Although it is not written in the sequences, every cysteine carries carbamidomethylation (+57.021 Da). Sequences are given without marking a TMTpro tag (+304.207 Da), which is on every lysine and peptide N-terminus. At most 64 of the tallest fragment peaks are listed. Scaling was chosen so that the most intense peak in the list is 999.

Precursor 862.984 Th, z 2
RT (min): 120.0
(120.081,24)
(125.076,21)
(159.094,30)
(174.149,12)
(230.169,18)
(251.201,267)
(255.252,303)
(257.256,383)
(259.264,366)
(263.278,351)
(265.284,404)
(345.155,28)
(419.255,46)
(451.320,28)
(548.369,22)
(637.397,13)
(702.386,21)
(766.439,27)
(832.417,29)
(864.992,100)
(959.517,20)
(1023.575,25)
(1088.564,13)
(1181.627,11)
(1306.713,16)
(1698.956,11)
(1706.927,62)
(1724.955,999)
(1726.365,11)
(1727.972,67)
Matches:
1. NPWGTVEWK: fairly confident
Mods: only the fixed ones | Elemental formula: C69[13C]14H123N15[15N]4O20 | Share of listed intensity explained: 32% | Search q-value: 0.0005 | Precursor neutral mass: 1723.953 Da | Residues whose order the peaks leave open: P2-W3, G4-V6
Fragment ions: 451.320 y1 | 637.397 y2 | 766.439 y3 | 1023.575 y6 | 1306.713 y8 | 419.255 b1 | 702.386 b3 | 959.517 b6 | 1088.564 b7 | 1724.955 prec

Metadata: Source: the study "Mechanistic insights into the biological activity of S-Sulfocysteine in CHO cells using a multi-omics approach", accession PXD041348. The sample comes from Cricetulus griseus. Conditions of this sample: run type: fraction series; strain: CHO-K1 GS; material: cells; extract: tryptic peptides, high pH reversed-phase fraction; fraction: fraction 4. The peptides result from digestion with trypsin. Instrument used: timsTOF Pro.